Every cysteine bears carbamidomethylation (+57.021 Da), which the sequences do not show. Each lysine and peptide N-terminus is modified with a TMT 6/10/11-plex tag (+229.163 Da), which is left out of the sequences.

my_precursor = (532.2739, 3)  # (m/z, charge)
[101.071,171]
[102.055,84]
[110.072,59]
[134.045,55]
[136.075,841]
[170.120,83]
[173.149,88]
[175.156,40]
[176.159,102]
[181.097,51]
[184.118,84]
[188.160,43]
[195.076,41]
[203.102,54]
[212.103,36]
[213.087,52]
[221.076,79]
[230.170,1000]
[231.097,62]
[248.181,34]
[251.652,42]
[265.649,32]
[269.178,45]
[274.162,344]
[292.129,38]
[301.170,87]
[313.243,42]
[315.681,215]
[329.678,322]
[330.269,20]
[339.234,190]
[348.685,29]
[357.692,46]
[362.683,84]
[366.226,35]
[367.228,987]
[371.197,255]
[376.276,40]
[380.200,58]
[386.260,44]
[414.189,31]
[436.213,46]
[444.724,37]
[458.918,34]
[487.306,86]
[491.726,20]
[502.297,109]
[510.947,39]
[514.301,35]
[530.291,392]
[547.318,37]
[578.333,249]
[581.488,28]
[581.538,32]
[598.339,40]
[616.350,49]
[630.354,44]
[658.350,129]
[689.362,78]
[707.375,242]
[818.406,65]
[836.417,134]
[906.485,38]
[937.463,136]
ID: HYQTEEKSD
How sure: confident
Alternative assignments: nothing close
Calculated mass: 1593.8040 Da
Error: -2.6 ppm
Matched intensity: 77%
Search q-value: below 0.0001
Protein: General transcription factor IIF subunit 2 (Gtf2f2, Q8R0A0)
Residues: 241-249
Neutral mass: 1593.800 Da
Order taken from the database: none
Identified fragments:
intact tag: 230.170
b1+: 367.228
immonium Y: 136.075
b2+: 530.291
b3++: 329.678
b4-H2O++: 371.197
y3+: 578.333
y4+: 707.375
a1+: 339.234
immonium Q: 101.071
y6+: 937.463
y5+: 836.417
b3+: 658.350
a2+: 502.297
internal EK: 487.306
b1++: 184.118
immonium E: 102.055
y2+: 221.076
y4-H2O+: 689.362
y5-H2O+: 818.406
internal TE: 231.097
immonium H: 110.072
b4++: 380.200
y1+: 134.045
internal TE-CO: 203.102
internal TE-H2O: 213.087
internal EEK: 616.350
b5-NH3++: 436.213
a3+: 630.354
internal EEK-H2O: 598.339
internal YQ: 292.129
b5++: 444.724
b2++: 265.649

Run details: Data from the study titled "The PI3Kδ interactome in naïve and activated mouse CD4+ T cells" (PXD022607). The sample under study is from Mus musculus. Recorded for this sample: material: CD4+ T cell blasts; extract: streptavidin affinity purification; mixed: p110δ-AviTag vs control pull-down, unstimulated vs TCR-stimulated. The sample was digested using trypsin. Instrument: Q Exactive Plus (fragmentation by HCD).